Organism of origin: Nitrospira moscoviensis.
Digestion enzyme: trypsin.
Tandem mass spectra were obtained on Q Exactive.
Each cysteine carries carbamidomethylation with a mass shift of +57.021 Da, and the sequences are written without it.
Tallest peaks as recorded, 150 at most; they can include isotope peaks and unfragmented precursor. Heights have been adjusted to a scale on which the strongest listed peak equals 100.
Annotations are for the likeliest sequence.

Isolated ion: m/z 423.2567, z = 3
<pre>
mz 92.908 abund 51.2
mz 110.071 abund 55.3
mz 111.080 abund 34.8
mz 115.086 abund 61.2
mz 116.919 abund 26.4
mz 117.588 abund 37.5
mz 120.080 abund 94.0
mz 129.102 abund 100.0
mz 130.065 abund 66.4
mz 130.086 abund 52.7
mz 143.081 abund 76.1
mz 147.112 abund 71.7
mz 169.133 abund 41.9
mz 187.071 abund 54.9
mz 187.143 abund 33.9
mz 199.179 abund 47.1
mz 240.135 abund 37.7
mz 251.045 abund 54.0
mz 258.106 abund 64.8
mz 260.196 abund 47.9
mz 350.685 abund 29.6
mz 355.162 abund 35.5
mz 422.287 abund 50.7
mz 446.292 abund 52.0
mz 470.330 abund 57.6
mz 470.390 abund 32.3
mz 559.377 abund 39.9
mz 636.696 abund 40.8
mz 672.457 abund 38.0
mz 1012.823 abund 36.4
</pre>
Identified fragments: 147.112: y1, 260.196: y2, 446.292: y4, 559.377: y5, 672.457: y6, 143.081: b2, 258.106: b3, 129.102: y1-H2O, 130.086: y1-NH3, 115.086: a2
Putative peptide: AADAAPVLISVLK
How sure: 99%
Modifications: none | Molecular formula: C58H102N14O17 | Monoisotopic mass: 1266.7547 Da | Mass error: -5.1 ppm | Cleavages seen: 7 of 12 | Source protein: HEAT repeat domain-containing protein (NITMOv2_1090, A0A0K2G975) | Position in protein: 260-272 | Protein's organism: Nitrospira moscoviensis